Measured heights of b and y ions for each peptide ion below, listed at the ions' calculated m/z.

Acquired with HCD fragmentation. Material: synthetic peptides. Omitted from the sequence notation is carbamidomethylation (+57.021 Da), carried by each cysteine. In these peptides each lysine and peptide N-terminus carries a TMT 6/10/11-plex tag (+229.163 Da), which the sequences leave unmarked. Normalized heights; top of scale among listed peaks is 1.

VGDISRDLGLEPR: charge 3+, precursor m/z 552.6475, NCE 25
Mz:272.172 | abundance:0.655 | ann:y2
Mz:486.769 | abundance:0.034 | ann:b7(2+)
Mz:501.287 | abundance:0.172 | ann:b3
Mz:578.328 | abundance:0.310 | ann:y10(2+)
Mz:628.364 | abundance:0.034 | ann:b10(2+)
Mz:692.885 | abundance:1.000 | ann:b11(2+)

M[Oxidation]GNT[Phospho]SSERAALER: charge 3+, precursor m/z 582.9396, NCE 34
Mz:175.119 | abundance:0.520 | ann:y1
Mz:304.162 | abundance:0.020 | ann:y2
Mz:358.214 | abundance:0.240 | ann:y6(2+)
Mz:377.206 | abundance:0.030 | ann:b1
Mz:417.246 | abundance:0.030 | ann:y3
Mz:422.735 | abundance:0.070 | ann:y7(2+)
Mz:434.227 | abundance:0.010 | ann:b2
Mz:466.251 | abundance:0.170 | ann:y8(2+)
Mz:488.283 | abundance:0.080 | ann:y4
Mz:509.767 | abundance:1.000 | ann:y9(2+)
Mz:548.270 | abundance:0.070 | ann:b3
Mz:559.320 | abundance:0.180 | ann:y5
Mz:594.750 | abundance:0.010 | ann:b8(2+)
Mz:665.787 | abundance:0.020 | ann:b10(2+)
Mz:685.807 | abundance:0.030 | ann:y12(2+)
Mz:722.329 | abundance:0.020 | ann:b11(2+)
Mz:786.850 | abundance:0.030 | ann:b12(2+)

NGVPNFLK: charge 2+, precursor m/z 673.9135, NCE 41
Mz:344.213 | abundance:0.270 | ann:b1
Mz:376.276 | abundance:0.800 | ann:y1
Mz:401.235 | abundance:1.000 | ann:b2
Mz:489.360 | abundance:0.210 | ann:y2
Mz:500.303 | abundance:0.580 | ann:b3
Mz:636.428 | abundance:0.160 | ann:y3
Mz:711.399 | abundance:0.120 | ann:b5
Mz:750.471 | abundance:0.090 | ann:y4
Mz:847.524 | abundance:0.650 | ann:y5
Mz:858.467 | abundance:0.080 | ann:b6
Mz:946.592 | abundance:0.020 | ann:y6
Mz:971.551 | abundance:0.050 | ann:b7
Mz:1003.614 | abundance:0.050 | ann:y7

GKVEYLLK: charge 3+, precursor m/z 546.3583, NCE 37
Mz:287.192 | abundance:0.070 | ann:b1
Mz:322.728 | abundance:0.170 | ann:b2(2+)
Mz:372.263 | abundance:0.170 | ann:b3(2+)
Mz:376.276 | abundance:0.630 | ann:y1
Mz:436.784 | abundance:1.000 | ann:b4(2+)
Mz:489.360 | abundance:0.610 | ann:y2
Mz:518.316 | abundance:0.690 | ann:b5(2+)
Mz:574.858 | abundance:0.780 | ann:b6(2+)
Mz:602.444 | abundance:0.320 | ann:y3
Mz:631.400 | abundance:0.380 | ann:b7(2+)
Mz:644.450 | abundance:0.050 | ann:b2
Mz:675.942 | abundance:0.080 | ann:y7(2+)
Mz:743.518 | abundance:0.040 | ann:b3
Mz:765.507 | abundance:0.380 | ann:y4
Mz:872.561 | abundance:0.110 | ann:b4
Mz:894.550 | abundance:0.190 | ann:y5
Mz:993.618 | abundance:0.150 | ann:y6
Mz:1035.624 | abundance:0.120 | ann:b5
Mz:1148.708 | abundance:0.110 | ann:b6
Mz:1261.792 | abundance:0.050 | ann:b7